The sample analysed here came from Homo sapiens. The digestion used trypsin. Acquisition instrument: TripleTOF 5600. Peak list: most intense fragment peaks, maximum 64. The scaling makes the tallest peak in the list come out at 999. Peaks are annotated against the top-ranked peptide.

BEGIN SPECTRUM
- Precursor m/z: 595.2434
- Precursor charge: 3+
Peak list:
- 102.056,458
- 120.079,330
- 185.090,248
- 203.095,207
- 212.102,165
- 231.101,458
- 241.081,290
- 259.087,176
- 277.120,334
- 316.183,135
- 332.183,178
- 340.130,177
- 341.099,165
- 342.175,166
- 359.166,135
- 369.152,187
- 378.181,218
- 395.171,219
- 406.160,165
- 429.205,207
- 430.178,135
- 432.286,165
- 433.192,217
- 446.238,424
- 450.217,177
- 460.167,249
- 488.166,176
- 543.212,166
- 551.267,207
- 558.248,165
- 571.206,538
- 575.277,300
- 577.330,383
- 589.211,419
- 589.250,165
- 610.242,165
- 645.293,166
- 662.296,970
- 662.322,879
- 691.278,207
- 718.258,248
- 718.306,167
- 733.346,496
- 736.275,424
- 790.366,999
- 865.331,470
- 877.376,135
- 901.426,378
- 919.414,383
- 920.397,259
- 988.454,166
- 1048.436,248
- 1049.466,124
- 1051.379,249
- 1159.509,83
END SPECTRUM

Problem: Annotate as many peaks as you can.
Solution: 446.238 [y4], 575.277 [y5], 662.322 [y6], 733.346 [y7], 790.366 [y8], 919.414 [y9], 1048.436 [y10], 231.101 [b2], 460.167 [b5], 589.211 [b6], 736.275 [b7], 865.331 [b8], 1051.379 [b10], 429.205 [y4-NH3], 558.248 [y5-NH3], 645.293 [y6-NH3], 571.206 [b6-H2O], 718.258 [b7-H2O], 589.250 [precursor-H2O^3+], 277.120 [internal-EF], 406.160 [internal-EFE], 102.056 [imm(E)], 120.079 [imm(F)]

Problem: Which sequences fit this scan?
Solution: TEDGGEFEEGASENNAK, probability 0.99